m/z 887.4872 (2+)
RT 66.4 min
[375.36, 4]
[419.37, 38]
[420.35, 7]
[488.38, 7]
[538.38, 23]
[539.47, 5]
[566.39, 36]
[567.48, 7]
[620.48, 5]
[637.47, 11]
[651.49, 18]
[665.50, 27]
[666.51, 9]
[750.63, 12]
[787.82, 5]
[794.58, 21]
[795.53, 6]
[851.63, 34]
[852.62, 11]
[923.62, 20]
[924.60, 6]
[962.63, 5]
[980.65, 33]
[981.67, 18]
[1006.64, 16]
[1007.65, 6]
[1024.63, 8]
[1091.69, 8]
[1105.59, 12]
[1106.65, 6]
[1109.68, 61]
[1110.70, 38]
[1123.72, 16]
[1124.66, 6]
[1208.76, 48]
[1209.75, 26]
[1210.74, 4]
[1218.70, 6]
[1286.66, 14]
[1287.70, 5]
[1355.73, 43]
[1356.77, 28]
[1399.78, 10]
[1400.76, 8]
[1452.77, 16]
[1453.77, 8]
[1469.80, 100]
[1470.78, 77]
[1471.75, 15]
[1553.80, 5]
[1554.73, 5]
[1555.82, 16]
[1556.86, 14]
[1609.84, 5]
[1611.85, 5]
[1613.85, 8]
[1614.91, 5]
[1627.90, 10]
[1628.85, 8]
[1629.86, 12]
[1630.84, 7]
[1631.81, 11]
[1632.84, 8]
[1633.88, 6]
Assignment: [iTRAQ8plex]-NFVEETVYLLSR 0.99
PTMs: an iTRAQ 8-plex tag on the N-terminus; Chemical formula: C74[13C]7H128N19[15N]O24; Calculated mass: 1772.9616 Da; Cleavages seen: 9 of 11; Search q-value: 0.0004; Residues the ladder does not order: L10-R12
Peaks accounted for: 375.36 y3; 488.38 y4; 651.49 y5; 750.63 y6; 851.63 y7; 980.65 y8; 1109.68 y9; 1208.76 y10; 1355.73 y11; 419.37 b1; 566.39 b2; 665.50 b3; 794.58 b4; 923.62 b5; 1024.63 b6; 1123.72 b7; 1286.66 b8; 1399.78 b9; 962.63 y8-H2O; 1091.69 y9-H2O; 1006.64 b6-H2O; 1105.59 b7-H2O; 538.38 a2; 637.47 a3; 420.35 b1 isotope; 567.48 b2 isotope; 666.51 b3 isotope; 795.53 b4 isotope; 852.62 y7 isotope; 924.60 b5 isotope; 981.67 y8 isotope; 1110.70 y9 isotope; 1124.66 b7 isotope; 1209.75 y10 isotope; 1287.70 b8 isotope; 1356.77 y11 isotope; 1400.76 b9 isotope

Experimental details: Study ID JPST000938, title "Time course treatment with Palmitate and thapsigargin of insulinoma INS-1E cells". The analysed material came from Rattus rattus. Proteins digested, iTRAQ 8-plex labelled, pooled, fractionated by liquid chromatography (fractions each run separately), analysed by LC-MS/MS on LTQ Orbitrap Velos. The protein sample was treated with trypsin for digestion. Recorded with CID fragmentation (instrument: LTQ Orbitrap Velos). MS2 resolution: low (0.5 m/z tolerance).